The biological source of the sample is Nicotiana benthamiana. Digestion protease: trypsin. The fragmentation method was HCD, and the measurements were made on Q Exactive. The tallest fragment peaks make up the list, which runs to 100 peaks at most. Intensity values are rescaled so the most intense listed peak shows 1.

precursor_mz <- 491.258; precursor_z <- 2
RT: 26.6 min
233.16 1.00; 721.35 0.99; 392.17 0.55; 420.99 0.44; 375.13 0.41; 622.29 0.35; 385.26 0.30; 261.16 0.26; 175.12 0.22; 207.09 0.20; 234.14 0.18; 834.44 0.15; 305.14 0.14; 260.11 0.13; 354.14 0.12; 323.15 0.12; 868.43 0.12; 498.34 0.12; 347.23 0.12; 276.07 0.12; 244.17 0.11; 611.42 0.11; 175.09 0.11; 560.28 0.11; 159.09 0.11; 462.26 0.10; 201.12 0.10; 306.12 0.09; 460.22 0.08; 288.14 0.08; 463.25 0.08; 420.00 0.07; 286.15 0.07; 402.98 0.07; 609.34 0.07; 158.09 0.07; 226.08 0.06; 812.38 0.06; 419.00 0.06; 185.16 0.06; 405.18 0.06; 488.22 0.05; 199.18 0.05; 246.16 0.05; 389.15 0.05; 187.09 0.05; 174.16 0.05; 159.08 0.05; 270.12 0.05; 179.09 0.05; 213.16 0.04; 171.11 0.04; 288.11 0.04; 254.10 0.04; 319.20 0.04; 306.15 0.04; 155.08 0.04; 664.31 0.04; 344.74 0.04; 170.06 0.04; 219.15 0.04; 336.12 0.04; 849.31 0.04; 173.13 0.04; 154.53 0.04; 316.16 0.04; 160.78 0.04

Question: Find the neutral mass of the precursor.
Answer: Multiplying (m/z − 1.00728) by 2 gives a neutral mass of 980.501 Da.

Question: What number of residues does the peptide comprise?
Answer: Residues: 8.

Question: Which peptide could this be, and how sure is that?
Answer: FIVC(cam)DISK, probability 0.99

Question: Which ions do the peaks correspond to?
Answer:
- a2, 233.16
- y2, 234.14
- b2, 261.16
- y3, 347.23
- int(VC(cam)D), 375.13
- int(C(cam)DI), 389.15
- y4, 462.26
- int(IVC(cam)D), 488.22
- y5, 622.29
- y6, 721.35
- y7, 834.44